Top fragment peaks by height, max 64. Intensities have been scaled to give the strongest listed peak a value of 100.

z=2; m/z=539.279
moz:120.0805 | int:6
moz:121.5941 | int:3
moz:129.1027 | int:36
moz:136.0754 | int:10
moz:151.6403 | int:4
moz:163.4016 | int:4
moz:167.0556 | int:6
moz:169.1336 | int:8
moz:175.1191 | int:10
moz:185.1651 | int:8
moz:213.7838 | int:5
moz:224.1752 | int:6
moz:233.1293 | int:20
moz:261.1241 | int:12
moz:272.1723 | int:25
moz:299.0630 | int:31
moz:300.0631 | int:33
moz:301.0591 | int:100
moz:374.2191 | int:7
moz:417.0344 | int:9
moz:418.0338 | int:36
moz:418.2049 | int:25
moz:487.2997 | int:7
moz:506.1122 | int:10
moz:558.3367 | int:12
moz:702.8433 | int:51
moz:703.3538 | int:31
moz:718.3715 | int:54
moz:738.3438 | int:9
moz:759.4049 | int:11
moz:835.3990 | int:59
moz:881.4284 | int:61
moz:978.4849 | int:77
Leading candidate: VPYC[Carbamidomethyl]ALGAAR (0.99)
Mods: carbamidomethylation on C4
Calculated monoisotopic mass: 1076.5437 Da
Share of listed intensity explained: 31%
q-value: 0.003
Protein's organism: Trichoplusia ni
Order not shown by the fragments: G7-A9
Fragment assignments:
imm(Y) 136.08
a(2) 169.13
y(1) 175.12
y(4) 374.22
y(5) 487.30
y(6) 558.34
y(7) 718.37
y(8) 881.43
y(9) 978.48

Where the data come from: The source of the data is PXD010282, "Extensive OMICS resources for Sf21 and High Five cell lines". The study covers Spodoptera frugiperda and Trichoplusia ni. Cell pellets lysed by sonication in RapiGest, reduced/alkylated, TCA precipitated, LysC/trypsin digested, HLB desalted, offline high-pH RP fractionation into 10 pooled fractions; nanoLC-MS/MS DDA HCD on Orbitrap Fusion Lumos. Sample details: strain: High Five; material: cells; extract: tryptic peptides, high pH reversed-phase prefractionated; method: MaxQuant Andromeda peak list, HCD FTMS. enzyme=trypsin. Note that fragments of known charge are reported as if singly charged.